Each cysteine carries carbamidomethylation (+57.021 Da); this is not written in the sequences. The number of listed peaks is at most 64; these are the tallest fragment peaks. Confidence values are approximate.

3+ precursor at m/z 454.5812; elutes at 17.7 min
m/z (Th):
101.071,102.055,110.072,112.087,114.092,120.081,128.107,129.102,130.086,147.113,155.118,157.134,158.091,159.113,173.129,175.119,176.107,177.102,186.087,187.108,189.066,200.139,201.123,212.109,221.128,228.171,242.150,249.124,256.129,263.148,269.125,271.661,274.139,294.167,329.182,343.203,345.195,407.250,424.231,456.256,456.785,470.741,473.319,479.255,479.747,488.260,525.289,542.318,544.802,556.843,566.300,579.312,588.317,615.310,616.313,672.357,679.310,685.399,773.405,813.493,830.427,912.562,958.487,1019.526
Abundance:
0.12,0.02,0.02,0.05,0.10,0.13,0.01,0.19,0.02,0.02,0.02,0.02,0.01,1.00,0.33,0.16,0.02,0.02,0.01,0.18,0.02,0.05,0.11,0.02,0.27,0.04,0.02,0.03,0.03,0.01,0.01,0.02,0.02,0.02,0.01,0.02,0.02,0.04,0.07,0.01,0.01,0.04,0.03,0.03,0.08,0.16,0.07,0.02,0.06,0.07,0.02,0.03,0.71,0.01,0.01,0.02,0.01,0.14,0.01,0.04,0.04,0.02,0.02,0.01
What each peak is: {"imm(Q)": 101.071, "imm(R-17)": 112.087, "imm(F)": 120.081, "y(1)-17": 158.091, "a(2)": 159.113, "internal SI-28": 173.129, "y(1)": 175.119, "internal QG": 186.087, "b(2)": 187.108, "internal SI": 201.123, "internal TF-28": 221.128, "internal IQ": 242.150, "internal TF": 249.124, "b(3)-18": 256.129, "y(4)-17^2": 263.148, "y(4)^2": 271.661, "b(3)": 274.139, "internal SIQ": 329.182, "y(5)^2": 345.195, "y(7)^2": 424.231, "y(8)-18^2": 479.255, "y(8)-17^2": 479.747, "y(8)^2": 488.260, "y(4)-17": 525.289, "y(4)": 542.318, "y(9)^2": 544.802, "y(10)-18^2": 579.312, "y(10)^2": 588.317, "y(5)-17": 672.357, "y(6)-17": 773.405, "y(7)-17": 830.427, "y(8)-17": 958.487}
Rank 1: SVSIQGTFPNRR [99%]
Modifications: none
Formula: C58H96N20O18
Precursor mass error: +0.5 ppm
Bonds covered: 7 of 11
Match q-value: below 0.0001
Protein match: Delta-aminolevulinic acid dehydratase (hemB, B6EHB2)
Residues: 2-13
Organism: Aliivibrio salmonicida
Observed mass: 1360.722 Da

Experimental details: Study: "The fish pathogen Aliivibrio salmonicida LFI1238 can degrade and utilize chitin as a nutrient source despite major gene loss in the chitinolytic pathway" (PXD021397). Material from Aliivibrio salmonicida LFI1238 was analysed. Experimental condition: strain: LFI1238; medium: minimal medium with 1% beta-chitin as sole carbon source; time: mid-exponential phase. The digest was prepared with trypsin. MS2 spectra: HCD, acquired on Q Exactive.